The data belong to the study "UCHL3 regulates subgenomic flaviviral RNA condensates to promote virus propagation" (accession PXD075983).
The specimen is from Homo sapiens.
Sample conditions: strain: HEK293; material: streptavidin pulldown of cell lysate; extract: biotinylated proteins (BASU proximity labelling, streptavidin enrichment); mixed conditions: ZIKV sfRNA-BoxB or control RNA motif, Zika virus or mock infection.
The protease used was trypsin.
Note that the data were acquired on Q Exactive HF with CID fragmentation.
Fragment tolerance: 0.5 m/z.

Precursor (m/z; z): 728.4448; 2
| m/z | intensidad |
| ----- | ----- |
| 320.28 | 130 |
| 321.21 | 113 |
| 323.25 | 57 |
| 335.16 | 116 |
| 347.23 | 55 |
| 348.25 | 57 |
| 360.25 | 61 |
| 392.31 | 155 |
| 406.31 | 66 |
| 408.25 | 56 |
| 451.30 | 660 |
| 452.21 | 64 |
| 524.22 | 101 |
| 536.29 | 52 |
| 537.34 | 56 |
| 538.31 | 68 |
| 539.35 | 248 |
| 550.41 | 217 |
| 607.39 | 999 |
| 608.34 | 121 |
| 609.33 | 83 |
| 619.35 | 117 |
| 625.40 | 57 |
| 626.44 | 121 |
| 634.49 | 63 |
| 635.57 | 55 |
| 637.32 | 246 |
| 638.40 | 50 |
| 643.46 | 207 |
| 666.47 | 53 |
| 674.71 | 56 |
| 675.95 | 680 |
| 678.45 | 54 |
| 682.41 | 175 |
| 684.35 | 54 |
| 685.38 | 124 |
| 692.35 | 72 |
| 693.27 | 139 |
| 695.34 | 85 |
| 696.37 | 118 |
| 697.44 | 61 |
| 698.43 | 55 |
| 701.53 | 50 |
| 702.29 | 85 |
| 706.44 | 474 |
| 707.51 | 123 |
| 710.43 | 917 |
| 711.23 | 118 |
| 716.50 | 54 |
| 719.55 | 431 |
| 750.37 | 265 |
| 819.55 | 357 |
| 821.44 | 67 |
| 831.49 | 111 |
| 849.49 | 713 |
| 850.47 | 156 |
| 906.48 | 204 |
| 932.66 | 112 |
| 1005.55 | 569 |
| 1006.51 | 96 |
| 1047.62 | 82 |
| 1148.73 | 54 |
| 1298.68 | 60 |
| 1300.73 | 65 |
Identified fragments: 451.30 y1 +K(tmtpro) | 550.41 y2 +V | 607.39 y3 +G | 706.44 y4 +V | 819.55 y5 +L | 932.66 y6 +I | 1047.62 y7 +D | 1148.73 y8 +T | 643.46 y9^2 +H | 524.22 b5 | 637.32 b6 +I | 750.37 b7 +L | 849.49 b8 +V | 906.48 b9 +G | 1005.55 b10 +V | 634.49 y9-18^2 | 619.35 b6-18 | 831.49 b8-18 | 821.44 a8 | 719.55 p-18^2 | 452.21 y1 iso1 | 608.34 y3 iso1 | 638.40 b6 iso1 | 707.51 y4 iso1 | 850.47 b8 iso1 | 1006.51 b10 iso1
Peptide candidates:
1) LGHTDILVGVK(tmtpro) (high, 99%)
Chemical formula: C60[13C]7H115N15[15N]2O18 | Monoisotopic mass: 1454.8782 Da | Explained intensity: 59% | Bonds covered: 9 of 10 | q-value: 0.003 | Measured neutral mass: 1454.875 Da